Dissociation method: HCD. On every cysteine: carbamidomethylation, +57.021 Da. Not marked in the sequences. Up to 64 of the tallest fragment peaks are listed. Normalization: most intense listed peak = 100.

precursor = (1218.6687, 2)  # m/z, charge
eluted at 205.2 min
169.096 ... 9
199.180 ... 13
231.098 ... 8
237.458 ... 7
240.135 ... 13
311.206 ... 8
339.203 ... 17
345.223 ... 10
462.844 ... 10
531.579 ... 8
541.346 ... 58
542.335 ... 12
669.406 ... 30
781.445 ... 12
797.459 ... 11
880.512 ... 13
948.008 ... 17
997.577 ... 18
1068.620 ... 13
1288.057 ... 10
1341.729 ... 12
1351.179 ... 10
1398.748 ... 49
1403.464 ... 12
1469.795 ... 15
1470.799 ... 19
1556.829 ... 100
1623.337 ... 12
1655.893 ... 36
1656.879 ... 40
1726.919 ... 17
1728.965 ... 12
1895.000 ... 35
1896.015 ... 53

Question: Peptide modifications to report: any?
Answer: None.

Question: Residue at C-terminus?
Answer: Arginine (R)

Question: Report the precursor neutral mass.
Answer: 2435.323 Da; that is (m/z − 1.00728) times 2.

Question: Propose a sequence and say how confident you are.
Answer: {"LLSLDPAAVSAGCLASLQQPVGIR": 0.99}

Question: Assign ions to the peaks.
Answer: 345.223 y3, 541.346 y5, 669.406 y6, 797.459 y7, 997.577 y9, 1068.620 y10, 1341.729 y12, 1398.748 y13, 1469.795 y14, 1556.829 y15, 1655.893 y16, 1726.919 y17, 1895.000 y19, 948.008 y19++, 781.445 b8, 880.512 b9, 1896.015 b19, 199.180 a2, 169.096 internal PA, 240.135 internal PAA, 339.203 internal PAAV, 1470.799 y14 isotope

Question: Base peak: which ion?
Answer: The peak at m/z 1556.829 is y15: the last 15 residues (SAGCLASLQQPVGIR), charge 1+.

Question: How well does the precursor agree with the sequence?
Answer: That is an error of +0.9 ppm, since the calculated m/z is 1218.6676.

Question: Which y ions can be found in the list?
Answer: y3, y5, y6, y7, y9, y10, y12, y13, y14, y15, y16, y17 and y19.

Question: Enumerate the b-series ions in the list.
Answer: b8, b9 and b19.